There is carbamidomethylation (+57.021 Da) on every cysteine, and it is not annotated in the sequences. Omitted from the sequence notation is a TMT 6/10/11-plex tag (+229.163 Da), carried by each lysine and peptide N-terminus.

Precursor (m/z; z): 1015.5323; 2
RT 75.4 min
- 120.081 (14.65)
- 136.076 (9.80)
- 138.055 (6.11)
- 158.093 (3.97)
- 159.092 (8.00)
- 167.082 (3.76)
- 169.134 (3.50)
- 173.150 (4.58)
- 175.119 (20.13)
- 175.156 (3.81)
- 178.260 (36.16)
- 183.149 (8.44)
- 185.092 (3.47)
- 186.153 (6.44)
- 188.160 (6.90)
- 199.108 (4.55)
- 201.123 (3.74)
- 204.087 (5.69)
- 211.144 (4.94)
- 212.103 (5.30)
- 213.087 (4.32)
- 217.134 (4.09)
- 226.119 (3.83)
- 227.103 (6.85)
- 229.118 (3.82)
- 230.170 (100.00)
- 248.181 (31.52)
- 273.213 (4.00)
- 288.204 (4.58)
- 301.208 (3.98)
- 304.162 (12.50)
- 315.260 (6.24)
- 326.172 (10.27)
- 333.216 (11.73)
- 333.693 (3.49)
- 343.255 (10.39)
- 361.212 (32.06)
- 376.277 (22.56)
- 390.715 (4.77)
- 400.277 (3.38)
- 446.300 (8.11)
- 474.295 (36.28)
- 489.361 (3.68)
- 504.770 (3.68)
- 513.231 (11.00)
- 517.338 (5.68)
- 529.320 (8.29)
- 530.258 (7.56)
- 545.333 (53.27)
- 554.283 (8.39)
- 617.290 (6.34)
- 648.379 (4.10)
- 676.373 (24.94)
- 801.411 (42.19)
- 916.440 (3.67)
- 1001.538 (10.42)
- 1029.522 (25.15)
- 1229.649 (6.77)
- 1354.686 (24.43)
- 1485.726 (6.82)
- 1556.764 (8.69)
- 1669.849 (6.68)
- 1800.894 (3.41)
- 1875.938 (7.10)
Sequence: MLAMPLDLDALSPEER
ID confidence: confident, 99%
Formula: C85[13C]4H149N20[15N]O28S2 | Theoretical neutral mass: 2029.0427 Da | Mass error: +3.6 ppm | Intensity explained: 68% | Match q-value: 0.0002 | Order taken from the database: P5-D7, A10-L11, P13-E14
Peak annotations:
158.093  y1-NH3
167.082  internal SP-H2O
175.119  y1
183.149  internal PL-CO
185.092  internal SP
199.108  internal PE-CO
201.123  internal LS
211.144  internal PL
227.103  internal PE
229.118  internal LD
230.170  tag ion
304.162  y2
326.172  internal PLD
333.216  a1
361.212  b1
446.300  a2
474.295  b2
513.231  y4-NH3
517.338  a3
530.258  y4
545.333  b3
554.283  internal PLDLD
617.290  y5
648.379  a4
676.373  b4
801.411  y7
916.440  y8
1001.538  b7
1029.522  y9
1229.649  b9
1354.686  y12
1485.726  y13
1556.764  y14
1669.849  y15

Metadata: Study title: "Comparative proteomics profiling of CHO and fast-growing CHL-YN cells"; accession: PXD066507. This sample is of Cricetulus griseus origin. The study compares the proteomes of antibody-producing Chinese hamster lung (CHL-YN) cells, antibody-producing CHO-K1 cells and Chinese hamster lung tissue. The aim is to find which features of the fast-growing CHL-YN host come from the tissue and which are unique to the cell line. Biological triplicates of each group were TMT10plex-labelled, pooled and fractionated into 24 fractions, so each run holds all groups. Protein cleavage by trypsin. MS2 spectra: HCD, acquired on Orbitrap Fusion Lumos.